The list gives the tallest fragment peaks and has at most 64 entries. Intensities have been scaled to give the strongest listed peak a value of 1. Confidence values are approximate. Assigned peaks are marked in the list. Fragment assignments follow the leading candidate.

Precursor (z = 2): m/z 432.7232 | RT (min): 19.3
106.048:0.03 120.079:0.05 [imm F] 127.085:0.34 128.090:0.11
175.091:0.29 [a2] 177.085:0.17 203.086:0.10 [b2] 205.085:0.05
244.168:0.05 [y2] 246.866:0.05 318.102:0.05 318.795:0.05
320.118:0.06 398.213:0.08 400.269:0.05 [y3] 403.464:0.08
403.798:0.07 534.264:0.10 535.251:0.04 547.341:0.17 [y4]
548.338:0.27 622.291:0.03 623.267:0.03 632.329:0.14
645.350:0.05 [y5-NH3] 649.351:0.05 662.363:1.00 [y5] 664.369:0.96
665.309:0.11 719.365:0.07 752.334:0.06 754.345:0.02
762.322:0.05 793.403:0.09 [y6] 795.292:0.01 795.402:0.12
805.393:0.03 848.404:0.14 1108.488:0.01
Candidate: AMDFRPK (99%)
Chemical formula: C38H61N11O10S
Theoretical neutral mass: 863.4324 Da
Cleavages seen: 5 of 6
Precursor neutral mass: 863.432 Da
Order not shown by the fragments: P6-K7

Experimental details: Taxonomy: Actinidia chinensis. Conditions of this sample: material: extracellular vesicles from pollen; treatment: germinated pollen; medium: germination medium (10% sucrose, boric acid, calcium nitrate). Proteolytic enzyme: trypsin. MS instrument: TripleTOF 6600.